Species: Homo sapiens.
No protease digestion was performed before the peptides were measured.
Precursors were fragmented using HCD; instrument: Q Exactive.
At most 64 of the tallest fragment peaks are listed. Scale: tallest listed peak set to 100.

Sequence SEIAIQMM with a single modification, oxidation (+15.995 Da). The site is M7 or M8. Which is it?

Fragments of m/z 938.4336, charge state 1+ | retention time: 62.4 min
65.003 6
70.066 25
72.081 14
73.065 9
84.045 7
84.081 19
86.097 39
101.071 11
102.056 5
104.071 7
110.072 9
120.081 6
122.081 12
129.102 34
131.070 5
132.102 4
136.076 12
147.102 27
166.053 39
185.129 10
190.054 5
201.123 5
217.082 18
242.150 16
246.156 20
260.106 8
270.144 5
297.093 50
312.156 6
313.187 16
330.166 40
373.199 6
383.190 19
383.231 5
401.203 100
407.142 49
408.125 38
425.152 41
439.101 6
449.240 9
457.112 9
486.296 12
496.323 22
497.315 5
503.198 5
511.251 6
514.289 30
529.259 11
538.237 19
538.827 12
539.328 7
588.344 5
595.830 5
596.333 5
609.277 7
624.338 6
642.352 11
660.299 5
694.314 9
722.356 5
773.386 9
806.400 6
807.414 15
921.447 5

The modification must be on M8, not on M7, to fit y1 at 166.053 and b7 at 773.386. The modification sits at M8, so the peptide is SEIAIQMM[Oxidation].

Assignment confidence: very strong, 99%
Assigned peaks: y1 = 166.053 | y2 = 297.093 | y3 = 425.152 | y4 = 538.237 | y5 = 609.277 | y6 = 722.356 | b2 = 217.082 | b3 = 330.166 | b4 = 401.203 | b5 = 514.289 | b7 = 773.386 | y3-H2O = 407.142 | b4-H2O = 383.190 | b6-H2O = 624.338 | a5 = 486.296 | internal IA = 185.129 | internal IQ = 242.150 | internal QM = 260.106 | internal AIQ = 313.187 | immonium E-H2O = 84.045 | immonium L/I = 86.097 | immonium Q = 101.071 | immonium E = 102.056